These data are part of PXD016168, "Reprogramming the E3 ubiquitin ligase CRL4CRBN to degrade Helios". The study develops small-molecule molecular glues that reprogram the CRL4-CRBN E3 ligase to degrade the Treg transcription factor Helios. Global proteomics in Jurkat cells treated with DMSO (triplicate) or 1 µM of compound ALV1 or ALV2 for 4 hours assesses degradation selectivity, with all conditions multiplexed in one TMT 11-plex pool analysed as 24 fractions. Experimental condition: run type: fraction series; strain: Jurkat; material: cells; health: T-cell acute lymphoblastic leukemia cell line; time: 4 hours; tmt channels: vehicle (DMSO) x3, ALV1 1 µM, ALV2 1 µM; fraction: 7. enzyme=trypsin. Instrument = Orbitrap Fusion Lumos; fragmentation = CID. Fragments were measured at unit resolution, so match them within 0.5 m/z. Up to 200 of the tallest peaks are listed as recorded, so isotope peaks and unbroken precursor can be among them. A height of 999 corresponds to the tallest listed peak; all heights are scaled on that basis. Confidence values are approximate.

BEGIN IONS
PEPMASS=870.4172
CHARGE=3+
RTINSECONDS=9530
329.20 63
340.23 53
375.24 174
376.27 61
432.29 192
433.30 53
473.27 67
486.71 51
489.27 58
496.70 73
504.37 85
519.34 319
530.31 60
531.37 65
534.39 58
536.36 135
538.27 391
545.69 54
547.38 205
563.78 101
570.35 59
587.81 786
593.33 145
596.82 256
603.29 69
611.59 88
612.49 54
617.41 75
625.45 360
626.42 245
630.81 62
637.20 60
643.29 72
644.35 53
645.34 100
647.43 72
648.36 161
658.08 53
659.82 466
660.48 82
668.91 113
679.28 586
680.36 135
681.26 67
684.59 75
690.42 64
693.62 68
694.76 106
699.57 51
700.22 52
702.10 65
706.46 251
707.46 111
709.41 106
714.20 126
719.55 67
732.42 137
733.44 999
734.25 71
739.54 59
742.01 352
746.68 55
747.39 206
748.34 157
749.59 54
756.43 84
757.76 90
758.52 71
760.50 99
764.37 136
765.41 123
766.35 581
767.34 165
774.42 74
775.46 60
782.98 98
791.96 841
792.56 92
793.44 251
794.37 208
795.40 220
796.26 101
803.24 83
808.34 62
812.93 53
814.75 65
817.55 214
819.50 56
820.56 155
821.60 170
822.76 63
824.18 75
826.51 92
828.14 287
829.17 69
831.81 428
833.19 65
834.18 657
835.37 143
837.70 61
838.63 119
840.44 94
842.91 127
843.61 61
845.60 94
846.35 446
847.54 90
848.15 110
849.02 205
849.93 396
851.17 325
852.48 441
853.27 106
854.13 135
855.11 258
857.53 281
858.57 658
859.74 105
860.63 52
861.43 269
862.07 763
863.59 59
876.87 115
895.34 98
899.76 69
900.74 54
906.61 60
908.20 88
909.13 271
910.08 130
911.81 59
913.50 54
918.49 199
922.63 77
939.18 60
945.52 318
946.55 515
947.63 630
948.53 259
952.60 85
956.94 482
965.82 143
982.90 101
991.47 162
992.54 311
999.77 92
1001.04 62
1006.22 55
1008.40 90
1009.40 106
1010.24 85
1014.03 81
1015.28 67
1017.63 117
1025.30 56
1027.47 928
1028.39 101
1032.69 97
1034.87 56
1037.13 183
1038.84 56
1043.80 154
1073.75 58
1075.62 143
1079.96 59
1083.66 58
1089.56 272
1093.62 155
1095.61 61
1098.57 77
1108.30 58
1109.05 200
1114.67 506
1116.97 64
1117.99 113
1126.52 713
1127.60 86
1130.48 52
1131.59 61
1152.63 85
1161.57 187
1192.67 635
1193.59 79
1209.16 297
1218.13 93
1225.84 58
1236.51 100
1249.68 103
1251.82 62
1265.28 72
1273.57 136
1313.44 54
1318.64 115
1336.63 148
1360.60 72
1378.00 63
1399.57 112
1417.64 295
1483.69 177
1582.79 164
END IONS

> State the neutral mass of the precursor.
2608.230 Da, the result of (m/z minus 1.00728) times 3.

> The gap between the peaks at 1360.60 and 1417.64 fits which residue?
The gap comes to 57.04. The residue that fits is glycine (G), residue mass 57.02.

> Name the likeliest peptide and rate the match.
[+229.1629]-GPTYVNMTVGSFVC[+57.0215]TSC[+57.0215]SGSLR (secure, 99%)

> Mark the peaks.
375.24 -> y3; 376.27 -> y3 iso1; 432.29 -> y4; 433.30 -> y4 iso1; 519.34 -> y5; 648.36 -> b4; 659.82 -> b11-H2O 2+; 668.91 -> b11 2+; 679.28 -> y6; 680.36 -> y6 iso1; 709.41 -> y13 2+; 733.44 -> b12-H2O 2+; 747.39 -> b5; 766.35 -> y7; 767.34 -> y7 iso1; 791.96 -> b13 2+; 861.43 -> b6; 992.54 -> b7; 1027.47 -> y9; 1028.39 -> y9 iso1; 1075.62 -> b8-H2O; 1089.56 -> b18 2+; 1093.62 -> b8; 1117.99 -> b19 2+; 1126.52 -> y10; 1127.60 -> y10 iso1; 1161.57 -> b20 2+; 1192.67 -> b9; 1193.59 -> b9 iso1; 1218.13 -> b21 2+; 1249.68 -> b10; 1273.57 -> y11; 1336.63 -> b11; 1360.60 -> y12; 1417.64 -> y13; 1483.69 -> b12; 1582.79 -> b13

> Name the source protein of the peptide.
Arf-GAP domain and FG repeat-containing protein 1 (AGFG1, P52594), residues 36 to 57.

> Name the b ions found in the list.
b4, b5, b6, b7, b8, b9, b10, b11, b12, b13, b18, b19, b20 and b21.

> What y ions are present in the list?
y3, y4, y5, y6, y7, y9, y10, y11, y12 and y13.